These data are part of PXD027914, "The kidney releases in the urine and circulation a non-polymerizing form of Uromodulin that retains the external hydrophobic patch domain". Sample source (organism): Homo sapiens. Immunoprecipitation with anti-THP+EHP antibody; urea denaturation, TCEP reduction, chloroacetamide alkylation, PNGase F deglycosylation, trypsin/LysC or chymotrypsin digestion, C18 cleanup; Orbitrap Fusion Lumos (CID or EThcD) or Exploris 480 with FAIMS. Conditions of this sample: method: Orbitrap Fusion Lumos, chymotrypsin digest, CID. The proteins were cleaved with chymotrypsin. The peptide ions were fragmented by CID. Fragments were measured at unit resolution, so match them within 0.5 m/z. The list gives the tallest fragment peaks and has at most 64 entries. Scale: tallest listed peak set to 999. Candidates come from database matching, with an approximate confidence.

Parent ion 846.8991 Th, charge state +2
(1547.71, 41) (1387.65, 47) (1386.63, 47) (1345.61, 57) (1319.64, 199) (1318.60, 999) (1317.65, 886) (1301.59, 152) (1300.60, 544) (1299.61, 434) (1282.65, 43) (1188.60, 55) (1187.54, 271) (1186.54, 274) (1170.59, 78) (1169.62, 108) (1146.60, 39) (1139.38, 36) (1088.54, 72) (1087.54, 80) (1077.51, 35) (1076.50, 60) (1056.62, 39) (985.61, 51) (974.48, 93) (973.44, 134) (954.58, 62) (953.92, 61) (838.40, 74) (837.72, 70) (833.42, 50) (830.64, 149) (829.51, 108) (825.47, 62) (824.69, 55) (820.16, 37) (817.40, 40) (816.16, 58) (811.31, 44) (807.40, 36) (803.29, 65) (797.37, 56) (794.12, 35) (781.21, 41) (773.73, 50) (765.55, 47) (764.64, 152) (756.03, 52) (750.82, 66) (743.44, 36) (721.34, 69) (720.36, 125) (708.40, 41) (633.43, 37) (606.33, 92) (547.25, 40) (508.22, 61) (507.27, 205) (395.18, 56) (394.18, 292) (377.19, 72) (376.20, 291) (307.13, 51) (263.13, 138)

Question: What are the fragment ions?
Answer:
ion	m/z
y2	307.13
y3	394.18
y4	507.27
y5	606.33
y6	720.36
y7	833.42
y9	1076.50
y12	1317.65
b2	263.13
b3	376.20
b9	973.44
b10	1087.54
b11	1186.54
b12	1299.61
b13	1386.63
y10-NH3	1146.60
y12-NH3	1300.60
b11-NH3	1169.62
b12-NH3	1282.65
y3 M+1	395.18
y4 M+1	508.22
y6 M+1	721.34
b9 M+1	974.48
y9 M+1	1077.51
b11-NH3 M+1	1170.59
y12-NH3 M+1	1301.59
b13 M+1	1387.65

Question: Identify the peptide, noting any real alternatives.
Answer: DFIPGSDQLNVISC[+57.0215]Q
Confidence in the match: near certain

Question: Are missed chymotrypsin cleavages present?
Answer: No cut occurred after F2 and L9, so the count is 2.

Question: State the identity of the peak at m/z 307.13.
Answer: At m/z 307.13 the ion is y2, which denotes the last 2 residues (CQ), charge 1+.

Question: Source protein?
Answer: Collagen alpha-1(VI) chain (COL6A1, P12109), residues 761 to 775.